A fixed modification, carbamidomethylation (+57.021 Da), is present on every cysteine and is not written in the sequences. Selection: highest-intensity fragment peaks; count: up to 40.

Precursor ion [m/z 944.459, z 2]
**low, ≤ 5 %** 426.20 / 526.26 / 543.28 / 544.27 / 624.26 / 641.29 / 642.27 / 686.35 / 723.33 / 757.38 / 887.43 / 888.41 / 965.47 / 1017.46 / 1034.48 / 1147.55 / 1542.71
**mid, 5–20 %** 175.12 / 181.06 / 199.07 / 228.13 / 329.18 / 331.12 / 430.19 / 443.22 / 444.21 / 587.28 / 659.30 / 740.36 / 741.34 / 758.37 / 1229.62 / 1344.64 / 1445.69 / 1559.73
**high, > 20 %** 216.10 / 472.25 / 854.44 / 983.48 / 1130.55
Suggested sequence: SQINTDVFEPAVDPAER
Est. probability: 99%
Calculated mass: 1886.9010 Da | Share of listed intensity explained: 97% | Backbone bonds with an ion: 13 of 16 | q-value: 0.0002 | Protein's organism: Porites lobata
Ions assigned:
472.25	y4
854.44	y8
216.10	b2
1130.55	y10
983.48	y9
587.28	y5
329.18	b3
1229.62	y11
1344.64	y12
1559.73	y14
1445.69	y13
175.12	y1
741.34	b7-NH3
740.36	b7-H2O
430.19	internal NTDV
331.12	internal NTD
444.21	internal INTD
659.30	b6
228.13	internal IN
199.07	b2-NH3
443.22	b4
758.37	b7
544.27	b5
1542.71	y14-NH3
641.29	b6-H2O
426.20	b4-NH3
1017.46	b9-NH3
526.26	b5-H2O
686.35	y6
888.41	b8-NH3
1034.48	b9
757.38	y7
965.47	y9-H2O
887.43	b8-H2O
642.27	b6-NH3

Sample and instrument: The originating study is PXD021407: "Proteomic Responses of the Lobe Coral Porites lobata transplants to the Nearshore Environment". The analysed material came from Porites lobata. The digesting enzyme was trypsin. Measured on Q Exactive (HCD).